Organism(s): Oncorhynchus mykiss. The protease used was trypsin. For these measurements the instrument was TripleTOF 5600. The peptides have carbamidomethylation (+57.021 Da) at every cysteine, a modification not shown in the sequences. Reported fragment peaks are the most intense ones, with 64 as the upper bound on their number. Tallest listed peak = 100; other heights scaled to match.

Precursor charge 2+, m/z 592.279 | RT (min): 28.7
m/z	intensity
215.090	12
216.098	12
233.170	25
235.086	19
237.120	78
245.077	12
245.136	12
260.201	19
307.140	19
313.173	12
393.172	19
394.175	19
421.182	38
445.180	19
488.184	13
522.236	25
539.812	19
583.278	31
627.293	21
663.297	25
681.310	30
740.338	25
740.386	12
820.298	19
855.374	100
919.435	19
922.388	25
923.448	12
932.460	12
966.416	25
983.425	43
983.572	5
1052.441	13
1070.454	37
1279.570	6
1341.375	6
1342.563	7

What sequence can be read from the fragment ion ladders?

Precursor m/z 592.279 at 2+ works out to 1182.543 Da neutral mass.

y series, reading in from the C-terminus, initial value water plus a proton (19.018):
y2 307.140: +288.122 = a mass that would fit C(+57.02) + K
y3 421.182: +114.042 = N
y4 522.236: +101.054 = T
y6 740.338: +218.102 = a mass that would fit A + F
y7 855.374: +115.036 = D
y8 983.425: +128.051 = Q
y9 1070.454: +87.029 = S
From the last y ion up to MH+: 113.10 = L/I

So far the sequence reads LSQD[gap 218.102]TN[gap 288.122], with masses in place of the unread parts. Any L could be I.

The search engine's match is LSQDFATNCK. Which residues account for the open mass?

FA weighs 218.106, for the gap of 218.102.
C[Carbamidomethyl]K weighs 288.126, for the gap of 288.122.
Its calculated mass is 1182.534 Da, and the precursor gives 1182.543.

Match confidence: 0.90
Matched peaks:
216.098 SQ internal
307.140 y2
421.182 y3
522.236 y4
583.278 p-H2O 2+
740.338 y6
855.374 y7
966.416 y8-NH3
983.425 y8
1052.441 y9-H2O
1070.454 y9